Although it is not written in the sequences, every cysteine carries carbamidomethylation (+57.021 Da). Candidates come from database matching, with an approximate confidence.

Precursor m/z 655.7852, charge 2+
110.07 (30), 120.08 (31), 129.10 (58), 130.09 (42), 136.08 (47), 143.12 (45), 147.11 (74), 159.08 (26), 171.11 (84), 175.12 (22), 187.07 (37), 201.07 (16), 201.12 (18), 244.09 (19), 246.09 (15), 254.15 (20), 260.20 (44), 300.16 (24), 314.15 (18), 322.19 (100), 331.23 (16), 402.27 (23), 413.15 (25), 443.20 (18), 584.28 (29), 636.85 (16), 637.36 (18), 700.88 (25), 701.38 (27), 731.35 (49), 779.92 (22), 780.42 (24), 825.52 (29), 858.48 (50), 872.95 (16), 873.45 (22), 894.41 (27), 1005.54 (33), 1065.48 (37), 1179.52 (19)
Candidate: MNGNYFFDFR
Confidence in the match: 99%
Monoisotopic mass: 1309.5550 Da; Error: +0.7 ppm; Share of listed intensity explained: 29%; Protein: UDP-glucose 6-dehydrogenase (GQ588_09945, A0A857DJF3); Precursor neutral mass: 1309.556 Da; Order not shown by the fragments: G3-N4, F7-D8
Matched peaks: 120.08 F immonium | 136.08 Y immonium | 175.12 y1 | 246.09 b2 | 322.19 y2 | 584.28 y4 | 731.35 y5 | 894.41 y6 | 1065.48 y8 | 1179.52 y9

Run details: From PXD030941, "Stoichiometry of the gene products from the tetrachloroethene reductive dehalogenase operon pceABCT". Sample: Dehalobacter restrictus. Cleaved with trypsin. MS2 spectra: HCD, acquired on Orbitrap Exploris 480.